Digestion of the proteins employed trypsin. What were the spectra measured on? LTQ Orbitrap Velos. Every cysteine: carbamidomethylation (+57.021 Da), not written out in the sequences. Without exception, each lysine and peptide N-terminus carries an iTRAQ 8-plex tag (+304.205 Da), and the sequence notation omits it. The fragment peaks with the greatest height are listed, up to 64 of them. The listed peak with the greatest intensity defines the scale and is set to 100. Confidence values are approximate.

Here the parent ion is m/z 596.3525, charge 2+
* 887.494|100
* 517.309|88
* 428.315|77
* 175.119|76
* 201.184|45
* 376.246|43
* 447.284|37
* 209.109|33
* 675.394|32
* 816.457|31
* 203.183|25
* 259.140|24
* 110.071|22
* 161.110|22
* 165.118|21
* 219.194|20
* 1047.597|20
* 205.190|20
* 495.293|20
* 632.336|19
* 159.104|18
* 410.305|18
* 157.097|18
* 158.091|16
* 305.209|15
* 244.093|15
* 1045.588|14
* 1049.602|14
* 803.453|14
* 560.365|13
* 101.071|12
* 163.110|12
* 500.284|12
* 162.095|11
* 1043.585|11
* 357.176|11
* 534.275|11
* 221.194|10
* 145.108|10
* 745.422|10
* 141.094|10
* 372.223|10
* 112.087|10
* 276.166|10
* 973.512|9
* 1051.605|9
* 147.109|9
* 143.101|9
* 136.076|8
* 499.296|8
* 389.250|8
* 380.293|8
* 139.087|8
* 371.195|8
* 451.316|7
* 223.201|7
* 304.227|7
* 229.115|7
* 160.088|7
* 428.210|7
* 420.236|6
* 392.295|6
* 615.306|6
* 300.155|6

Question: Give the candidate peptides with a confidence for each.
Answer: AAIDQLTR (0.99)

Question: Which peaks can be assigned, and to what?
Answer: y4 517.309 | y1 175.119 | b1 376.246 | b2 447.284 | b4 675.394 | y7 816.457 | y2-NH3 259.140 | y5 632.336 | y1-NH3 158.091 | b5 803.453 | b3 560.365 | Imm-Q 101.071 | y4-NH3 500.284 | int IDQ 357.176 | y6 745.422 | y3-NH3 372.223 | Imm-R-NH3 112.087 | y2 276.166 | y4-H2O 499.296 | y3 389.250 | int AIDQ 428.210 | y5-NH3 615.306 | int AID 300.155